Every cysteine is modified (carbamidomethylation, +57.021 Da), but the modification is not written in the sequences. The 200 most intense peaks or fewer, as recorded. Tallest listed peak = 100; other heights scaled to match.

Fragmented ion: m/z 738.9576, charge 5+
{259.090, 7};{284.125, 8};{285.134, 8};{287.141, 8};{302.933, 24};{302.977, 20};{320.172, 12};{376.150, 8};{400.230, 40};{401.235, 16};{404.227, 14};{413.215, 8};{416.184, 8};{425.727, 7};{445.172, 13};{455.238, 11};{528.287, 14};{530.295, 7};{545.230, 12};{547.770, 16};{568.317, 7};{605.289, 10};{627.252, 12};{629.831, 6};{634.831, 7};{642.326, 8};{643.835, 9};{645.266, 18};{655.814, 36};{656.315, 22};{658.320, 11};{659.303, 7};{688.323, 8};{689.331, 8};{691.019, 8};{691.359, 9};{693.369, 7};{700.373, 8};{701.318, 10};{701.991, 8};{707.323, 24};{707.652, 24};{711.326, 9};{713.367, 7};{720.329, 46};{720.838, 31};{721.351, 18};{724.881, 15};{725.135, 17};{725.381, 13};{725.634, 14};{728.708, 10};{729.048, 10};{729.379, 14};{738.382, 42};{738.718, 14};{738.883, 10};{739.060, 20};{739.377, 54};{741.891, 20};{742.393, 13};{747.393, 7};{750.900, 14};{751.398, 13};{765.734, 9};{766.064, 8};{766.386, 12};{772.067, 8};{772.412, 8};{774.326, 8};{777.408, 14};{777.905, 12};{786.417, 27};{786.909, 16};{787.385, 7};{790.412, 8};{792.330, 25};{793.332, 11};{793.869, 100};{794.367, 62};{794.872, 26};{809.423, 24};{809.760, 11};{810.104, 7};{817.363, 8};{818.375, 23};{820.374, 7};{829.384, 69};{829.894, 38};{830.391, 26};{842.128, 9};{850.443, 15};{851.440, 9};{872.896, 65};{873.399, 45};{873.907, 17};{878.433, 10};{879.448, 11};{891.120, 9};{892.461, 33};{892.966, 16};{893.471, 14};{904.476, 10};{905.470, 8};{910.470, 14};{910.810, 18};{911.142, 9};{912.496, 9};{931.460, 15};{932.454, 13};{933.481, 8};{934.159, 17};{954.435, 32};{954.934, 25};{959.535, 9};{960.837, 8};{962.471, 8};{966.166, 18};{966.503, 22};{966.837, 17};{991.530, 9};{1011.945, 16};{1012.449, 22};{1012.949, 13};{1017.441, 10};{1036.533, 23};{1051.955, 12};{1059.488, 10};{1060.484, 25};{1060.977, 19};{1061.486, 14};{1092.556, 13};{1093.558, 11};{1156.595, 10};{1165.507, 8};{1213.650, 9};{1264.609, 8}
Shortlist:
1. YRPTKNYLSYLTAPDYSAFETDIMRNEFER (confidence 0.90)
Modifications: none | Molecular formula: C166H244N42O52S | Mass error: +1.5 ppm | Explained intensity: 46% | Cleavages seen: 14 of 29 | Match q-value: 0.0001 | Source protein: Pre-mRNA-splicing factor SPF27 (BCAS2, O75934) | Observed mass: 3689.752 Da
Interpreted peaks: int. APD = 284.13, y2-NH3+ = 287.14, b2+ = 320.17, int. PDY = 376.15, int. IMR = 401.24, y8++ = 547.77, y9++ = 605.29, b10-H2O++ = 634.83, b10++ = 643.84, y10++ = 655.81, y10++ isotope = 656.32, b11++ = 700.37, y17+++ = 707.32, y17+++ isotope = 707.65, y11-H2O++ = 711.33, y11++ = 720.33, y11++ isotope = 720.84, b12-H2O++ = 741.89, b12-H2O++ isotope = 742.39, b12++ = 750.90, b12++ isotope = 751.40, b13-H2O++ = 777.41, b13-H2O++ isotope = 777.91, b13++ = 786.42, y12++ = 793.87, y12++ isotope = 794.37, y12++ 2nd isotope = 794.87, y13-H2O++ = 820.37, y13++ = 829.38, y14++ = 872.90, y14++ isotope = 873.40, y14++ 2nd isotope = 873.91, b15++ = 892.46, b15++ isotope = 892.97, b15++ 2nd isotope = 893.47, y15++ = 954.44, y15++ isotope = 954.93, y16++ = 1011.95, y16++ isotope = 1012.45, y16++ 2nd isotope = 1012.95, y17-NH3++ = 1051.96, y17++ = 1060.48, y17++ isotope = 1060.98, y17++ 2nd isotope = 1061.49

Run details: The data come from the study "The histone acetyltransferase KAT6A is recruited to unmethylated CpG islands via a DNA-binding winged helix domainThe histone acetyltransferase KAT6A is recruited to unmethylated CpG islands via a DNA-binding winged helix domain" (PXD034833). Origin (species): Homo sapiens. The sample: strain: HEK293; material: cells; extract: FLAG immunoprecipitation. The enzyme used for digestion was trypsin. Fragmentation by HCD; spectra measured on Q Exactive HF.